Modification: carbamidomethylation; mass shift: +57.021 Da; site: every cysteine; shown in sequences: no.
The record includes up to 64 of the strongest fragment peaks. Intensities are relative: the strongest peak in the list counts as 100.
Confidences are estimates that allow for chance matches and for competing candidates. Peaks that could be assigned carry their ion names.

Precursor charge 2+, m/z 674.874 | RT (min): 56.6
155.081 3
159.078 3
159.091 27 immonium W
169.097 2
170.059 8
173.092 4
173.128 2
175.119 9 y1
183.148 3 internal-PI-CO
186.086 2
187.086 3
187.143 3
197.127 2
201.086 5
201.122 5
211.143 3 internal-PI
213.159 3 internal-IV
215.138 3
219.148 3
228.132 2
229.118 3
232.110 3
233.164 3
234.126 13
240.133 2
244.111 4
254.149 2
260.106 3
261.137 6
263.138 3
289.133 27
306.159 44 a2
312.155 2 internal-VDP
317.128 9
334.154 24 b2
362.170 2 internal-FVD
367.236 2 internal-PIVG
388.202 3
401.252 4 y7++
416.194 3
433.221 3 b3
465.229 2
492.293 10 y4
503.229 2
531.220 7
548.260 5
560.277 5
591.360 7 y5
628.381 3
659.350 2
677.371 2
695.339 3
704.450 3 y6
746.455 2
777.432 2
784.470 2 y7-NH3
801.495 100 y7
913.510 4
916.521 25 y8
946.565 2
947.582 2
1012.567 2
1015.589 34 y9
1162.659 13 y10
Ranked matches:
* WFVDPIVGFLR	confident
Modifications: none
Matched intensity: 64%
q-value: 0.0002
Neutral mass: 1347.733 Da
Residues the ladder does not order: G8-L10

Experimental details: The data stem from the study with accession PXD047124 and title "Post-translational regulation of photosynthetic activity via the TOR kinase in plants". Biological source: Nicotiana benthamiana. Conditions of this sample: material: leaf; treatment: biotin labelling; time: 30 min; extract: streptavidin enrichment of biotinylated proteins. Proteolysis was carried out with trypsin. Instrument: Q Exactive (fragmentation by HCD).